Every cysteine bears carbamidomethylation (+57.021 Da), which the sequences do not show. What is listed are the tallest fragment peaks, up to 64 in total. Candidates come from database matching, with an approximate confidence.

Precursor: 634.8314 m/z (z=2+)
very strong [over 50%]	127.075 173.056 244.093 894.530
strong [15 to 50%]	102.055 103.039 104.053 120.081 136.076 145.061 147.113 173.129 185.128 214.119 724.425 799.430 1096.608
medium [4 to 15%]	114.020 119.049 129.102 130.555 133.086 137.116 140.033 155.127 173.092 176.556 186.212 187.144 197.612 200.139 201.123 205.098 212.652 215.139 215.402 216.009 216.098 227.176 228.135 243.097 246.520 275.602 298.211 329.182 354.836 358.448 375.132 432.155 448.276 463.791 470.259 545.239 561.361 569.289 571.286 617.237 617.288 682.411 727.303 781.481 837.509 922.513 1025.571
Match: [+43.0058]-EAMGIYISTLK [99%]
Mods: carbamylation on the N-terminus; Molecular formula: C56H93N13O18S; Theoretical neutral mass: 1267.6482 Da; Explained intensity: 57%; Cleavages seen: 8 of 10; Protein match: Activator of 90 kDa heat shock protein ATPase homolog 1 (AHSA1, O95433); Residues: 146-156; Taxon: Homo sapiens; Neutral mass: 1267.648 Da
Assigned peaks:
  102.055 imm. E
  104.053 imm. M
  129.102 y1-H2O
  136.076 imm. Y
  145.061 a1
  147.113 y1
  173.056 b1
  173.129 internal-IS-CO
  187.144 internal-TL-CO
  201.123 internal-IS
  215.139 internal-TL
  216.098 a2
  244.093 b2
  375.132 b3
  432.155 b4
  448.276 y4
  545.239 b5
  561.361 y5
  724.425 y6
  837.509 y7
  894.530 y8
  1025.571 y9
  1096.608 y10

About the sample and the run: Organism(s): Homo sapiens. Sample details: material: cells; strain: 143B.TK- and its rho0 derivative (mixed); method: SILAC labelling, Q Exactive; silac mix: rho0 cells versus parental 143B.TK- cells. Digestion was done with trypsin. For these spectra the fragmentation method was HCD.